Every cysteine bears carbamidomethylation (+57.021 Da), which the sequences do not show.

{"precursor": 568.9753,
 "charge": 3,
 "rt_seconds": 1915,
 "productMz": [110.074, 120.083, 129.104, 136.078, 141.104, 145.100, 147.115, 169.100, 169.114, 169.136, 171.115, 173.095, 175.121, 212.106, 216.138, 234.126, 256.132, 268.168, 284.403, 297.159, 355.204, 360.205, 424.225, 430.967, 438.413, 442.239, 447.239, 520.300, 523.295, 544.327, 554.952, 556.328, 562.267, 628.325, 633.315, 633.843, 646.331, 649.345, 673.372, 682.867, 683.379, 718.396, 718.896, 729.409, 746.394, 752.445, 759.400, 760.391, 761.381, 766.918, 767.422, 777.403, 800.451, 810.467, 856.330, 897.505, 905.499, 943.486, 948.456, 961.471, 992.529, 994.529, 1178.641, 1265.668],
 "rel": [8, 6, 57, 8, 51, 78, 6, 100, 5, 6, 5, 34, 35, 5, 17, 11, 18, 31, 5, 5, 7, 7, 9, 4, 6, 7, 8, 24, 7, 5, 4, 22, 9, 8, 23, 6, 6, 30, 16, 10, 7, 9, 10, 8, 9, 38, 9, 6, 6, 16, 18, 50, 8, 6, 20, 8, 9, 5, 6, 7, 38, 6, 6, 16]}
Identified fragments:
145.100,a2
173.095,b2
175.121,y1
268.168,internal PAV
355.204,internal PAVS
442.239,internal PAVSS
520.300,y4
649.345,y5
682.867,y12(2+)
718.396,y13(2+)
718.896,y13(2+) iso1
759.400,y6-H2O
766.918,y14(2+)
767.422,y14(2+) iso1
777.403,y6
905.499,y7
992.529,y8
1178.641,y10
1265.668,y11
Rank 1: TAPAVSSVSKQETIMR
Posterior probability: 99%
Runners-up: -
Mods: none
Mass error: +9.6 ppm
Explained intensity: 42%
Cleavages seen: 11 of 15
Protein: Transcriptional repressor p66-beta (GATAD2B, Q8WXI9)
Protein positions: 489-504
Protein's organism: Homo sapiens
Precursor neutral mass: 1703.904 Da
Stretches of unproven order: T1-A2, S7-V8, T13-M15

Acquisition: The material is from Homo sapiens. The peptide ions were fragmented by HCD.